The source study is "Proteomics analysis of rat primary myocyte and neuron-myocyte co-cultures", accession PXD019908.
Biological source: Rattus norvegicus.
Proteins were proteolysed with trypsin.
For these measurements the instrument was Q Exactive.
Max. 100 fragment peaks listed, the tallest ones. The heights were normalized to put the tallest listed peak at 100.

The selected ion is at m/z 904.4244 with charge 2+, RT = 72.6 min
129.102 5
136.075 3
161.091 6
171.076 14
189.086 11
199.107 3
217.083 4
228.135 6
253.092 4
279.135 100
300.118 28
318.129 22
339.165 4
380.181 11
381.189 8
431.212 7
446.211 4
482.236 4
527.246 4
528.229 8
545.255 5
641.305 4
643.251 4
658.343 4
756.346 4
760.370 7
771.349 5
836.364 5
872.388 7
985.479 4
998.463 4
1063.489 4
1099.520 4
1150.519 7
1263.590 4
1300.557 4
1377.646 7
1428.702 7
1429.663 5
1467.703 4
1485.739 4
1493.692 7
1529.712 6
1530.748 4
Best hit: TSELNLDQFHDKTPY
Chance of being right: 99%
Chemical formula: C80H118N20O28; Theoretical neutral mass: 1806.8424 Da; Explained intensity: 81%; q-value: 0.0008; Neutral mass: 1806.834 Da; Termini: one end was not made by the enzyme; Order not shown by the fragments: T1-S2, D7-F9, H10-D11, P14-Y15
Peak assignments:
m/z 279.135: y2
m/z 380.181: y3
m/z 760.370: y6
m/z 1150.519: y9
m/z 1263.590: y10
m/z 1377.646: y11
m/z 189.086: b2
m/z 318.129: b3
m/z 431.212: b4
m/z 545.255: b5
m/z 658.343: b6
m/z 1300.557: b11
m/z 1428.702: b12
m/z 1529.712: b13
m/z 171.076: b2-H2O
m/z 300.118: b3-H2O
m/z 527.246: b5-H2O
m/z 528.229: b5-NH3
m/z 641.305: b6-NH3
m/z 756.346: b7-NH3
m/z 161.091: a2
m/z 199.107: int TP
m/z 217.083: int SE
m/z 228.135: int LN
m/z 253.092: int HD
m/z 381.189: int HDK
m/z 482.236: int HDKT
m/z 136.075: immonium Y